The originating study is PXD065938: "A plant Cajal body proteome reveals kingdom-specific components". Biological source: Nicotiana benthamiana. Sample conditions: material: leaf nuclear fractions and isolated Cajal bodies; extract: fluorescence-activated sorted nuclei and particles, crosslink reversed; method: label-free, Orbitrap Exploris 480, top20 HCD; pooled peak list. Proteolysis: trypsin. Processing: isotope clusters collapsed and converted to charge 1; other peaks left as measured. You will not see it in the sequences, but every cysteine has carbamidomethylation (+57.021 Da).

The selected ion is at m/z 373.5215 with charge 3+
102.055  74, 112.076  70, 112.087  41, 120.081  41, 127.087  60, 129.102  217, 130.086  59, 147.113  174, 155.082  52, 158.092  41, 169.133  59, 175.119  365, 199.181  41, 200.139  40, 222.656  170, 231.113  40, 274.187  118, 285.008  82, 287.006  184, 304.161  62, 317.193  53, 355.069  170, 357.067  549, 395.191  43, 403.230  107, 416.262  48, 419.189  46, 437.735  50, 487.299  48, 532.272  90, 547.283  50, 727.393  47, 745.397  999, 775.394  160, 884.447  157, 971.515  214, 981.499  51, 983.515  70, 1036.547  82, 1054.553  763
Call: M[Oxidation]PVDKEEVR
Reliability: confident
Mods: oxidation on M1; Theoretical neutral mass: 1117.5438 Da; Error: -1.0 ppm; Share of listed intensity explained: 23%; Backbone bonds with an ion: 7 of 8; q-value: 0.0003; Precursor neutral mass: 1117.543 Da; Order not fixed by the main ion series: D4-K5
Peaks accounted for: 175.119 [y1+ +R]; 274.187 [y2+ +V]; 403.230 [y3+ +E]; 532.272 [y4+ +E]; 775.394 [y6+ +DK]; 437.735 [y7++ +V]; 971.515 [y8+ +P]; 158.092 [y1-NH3+]; 395.191 [b4-CH4SO+]; 102.055 [imm(E)]; 112.087 [imm(R-NH3)]